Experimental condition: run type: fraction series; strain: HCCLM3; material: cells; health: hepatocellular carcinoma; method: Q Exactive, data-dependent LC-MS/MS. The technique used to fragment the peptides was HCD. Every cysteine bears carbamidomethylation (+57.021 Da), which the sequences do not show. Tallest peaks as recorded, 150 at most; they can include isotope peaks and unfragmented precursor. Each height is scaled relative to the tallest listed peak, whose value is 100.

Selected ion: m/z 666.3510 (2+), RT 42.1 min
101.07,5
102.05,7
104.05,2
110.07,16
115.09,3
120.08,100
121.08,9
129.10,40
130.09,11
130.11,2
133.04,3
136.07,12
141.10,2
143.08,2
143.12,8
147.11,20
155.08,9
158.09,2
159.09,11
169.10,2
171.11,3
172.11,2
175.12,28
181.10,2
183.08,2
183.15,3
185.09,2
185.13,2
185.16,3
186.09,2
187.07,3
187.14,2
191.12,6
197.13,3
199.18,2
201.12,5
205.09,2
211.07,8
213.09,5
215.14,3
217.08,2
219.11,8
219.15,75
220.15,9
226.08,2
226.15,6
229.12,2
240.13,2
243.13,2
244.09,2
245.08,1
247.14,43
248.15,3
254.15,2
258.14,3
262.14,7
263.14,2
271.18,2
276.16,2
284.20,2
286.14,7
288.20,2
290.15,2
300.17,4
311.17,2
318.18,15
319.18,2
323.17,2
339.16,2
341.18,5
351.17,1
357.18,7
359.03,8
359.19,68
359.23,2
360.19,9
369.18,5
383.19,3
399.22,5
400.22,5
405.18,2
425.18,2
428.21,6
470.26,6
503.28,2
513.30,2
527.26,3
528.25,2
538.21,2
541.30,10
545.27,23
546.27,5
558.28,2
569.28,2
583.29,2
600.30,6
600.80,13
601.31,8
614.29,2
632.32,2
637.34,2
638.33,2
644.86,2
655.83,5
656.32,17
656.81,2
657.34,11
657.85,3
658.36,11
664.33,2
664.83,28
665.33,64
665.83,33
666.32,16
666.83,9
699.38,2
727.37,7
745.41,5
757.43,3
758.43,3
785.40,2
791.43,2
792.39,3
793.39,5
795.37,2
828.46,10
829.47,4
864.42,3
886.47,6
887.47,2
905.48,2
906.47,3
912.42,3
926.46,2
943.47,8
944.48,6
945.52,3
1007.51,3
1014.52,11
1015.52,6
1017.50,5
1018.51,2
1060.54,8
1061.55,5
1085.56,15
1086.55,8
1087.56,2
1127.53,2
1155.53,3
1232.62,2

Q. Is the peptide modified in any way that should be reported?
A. No, there is none to report.

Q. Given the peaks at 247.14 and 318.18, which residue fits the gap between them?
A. The residue matching the gap of 71.04 is alanine (A), residue mass 71.04.

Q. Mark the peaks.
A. 147.11 = y1 | 262.14 = y2 | 359.19 = y3 | 545.27 = y4 | 658.36 = y5 | 828.46 = y7 | 943.47 = y8 | 1014.52 = y9 | 1085.56 = y10 | 1232.62 = y11 | 247.14 = b2 | 318.18 = b3 | 129.10 = y1-H2O | 130.09 = y1-NH3 | 341.18 = y3-H2O | 527.26 = y4-H2O | 528.25 = y4-NH3 | 926.46 = y8-NH3 | 300.17 = b3-H2O | 219.15 = a2 | 657.34 = precursor-H2O++ | 115.09 = internal-AA-CO | 143.08 = internal-AA | 143.12 = internal-GI-CO | 171.11 = internal-GI | 185.09 = internal-PD-CO | 187.07 = internal-AD | 191.12 = internal-FA-CO | 213.09 = internal-PD | 219.11 = internal-FA | 244.09 = internal-ADG | 284.20 = internal-GIL | 286.14 = internal-DGI | 357.18 = internal-ADGI | 399.22 = internal-DGIL | 405.18 = internal-FAAD | 120.08 = imm F | 159.09 = imm W | 121.08 = imm F 13C | 130.11 = y1-H2O 13C | 220.15 = a2 13C | 248.15 = b2 13C | 319.18 = b3 13C | 360.19 = y3 13C | 657.85 = precursor-H2O++ 13C | 829.47 = y7 13C | 944.48 = y8 13C | 1015.52 = y9 13C | 1086.55 = y10 13C | 1087.56 = y10 13C2

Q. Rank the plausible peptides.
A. VFAADGILWPDK
ID confidence: 99%

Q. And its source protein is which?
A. Procollagen-lysine,2-oxoglutarate 5-dioxygenase 2 (PLOD2, O00469), residues 137 to 148.

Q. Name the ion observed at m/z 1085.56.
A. m/z 1085.56 is due to y10, that is, the last 10 residues (AADGILWPDK), charge 1+.

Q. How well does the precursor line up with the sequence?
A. Error -3.5 ppm vs. calculated m/z 666.3533.

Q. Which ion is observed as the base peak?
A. m/z 120.08 is due to imm F, that is, the immonium ion of phenylalanine.